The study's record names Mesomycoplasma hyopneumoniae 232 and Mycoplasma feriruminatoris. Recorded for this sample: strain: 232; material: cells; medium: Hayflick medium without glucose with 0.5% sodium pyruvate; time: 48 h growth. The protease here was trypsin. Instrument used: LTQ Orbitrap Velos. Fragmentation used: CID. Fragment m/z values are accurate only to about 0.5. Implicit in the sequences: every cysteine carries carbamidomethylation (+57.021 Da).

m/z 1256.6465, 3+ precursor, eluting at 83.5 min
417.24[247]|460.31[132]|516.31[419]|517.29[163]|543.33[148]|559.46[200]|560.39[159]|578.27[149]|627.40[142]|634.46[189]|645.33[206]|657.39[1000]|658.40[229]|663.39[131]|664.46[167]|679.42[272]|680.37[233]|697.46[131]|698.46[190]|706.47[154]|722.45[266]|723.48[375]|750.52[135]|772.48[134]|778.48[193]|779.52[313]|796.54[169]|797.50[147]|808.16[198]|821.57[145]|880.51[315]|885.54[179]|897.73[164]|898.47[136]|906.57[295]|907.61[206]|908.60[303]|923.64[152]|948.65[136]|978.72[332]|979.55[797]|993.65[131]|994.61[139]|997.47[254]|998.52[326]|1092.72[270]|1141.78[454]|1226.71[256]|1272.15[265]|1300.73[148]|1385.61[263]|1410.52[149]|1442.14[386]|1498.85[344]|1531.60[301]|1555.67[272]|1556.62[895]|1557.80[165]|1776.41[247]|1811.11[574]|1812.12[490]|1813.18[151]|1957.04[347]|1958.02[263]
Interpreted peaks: 657.39 is y6; 772.48 is y7 +D; 885.54 is y8 +L; 998.52 is y9 +I; 1226.71 is y11 +DI; 779.52 is y14++ +SEN[Deamidated]; 1957.04 is y18; 978.72 is y18++; 1410.52 is y26++; 1531.60 is y28++ +N[Deamidated]K; 706.47 is b6; 821.57 is b7 +N[Deamidated]; 906.57 is b16++; 1385.61 is b25++; 1442.14 is b26++ +I; 1498.85 is b27++ +L; 1556.62 is b28++ +D; 1811.11 is b33++; 460.31 is b4-H2O; 543.33 is y5-NH3 or b10-H2O++; 658.40 is y6 13C; 1958.02 is y18 13C
Plausible peptides: {"VHQILDN[Deamidated]KPGYVYVLAPNSTSEN[Deamidated]DIILDPQVDAK": "low", "VHQILDNKPGYVYVLAPN[Deamidated]STSEN[Deamidated]DIILDPQVDAK": "very low"}
Measured neutral mass: 3766.918 Da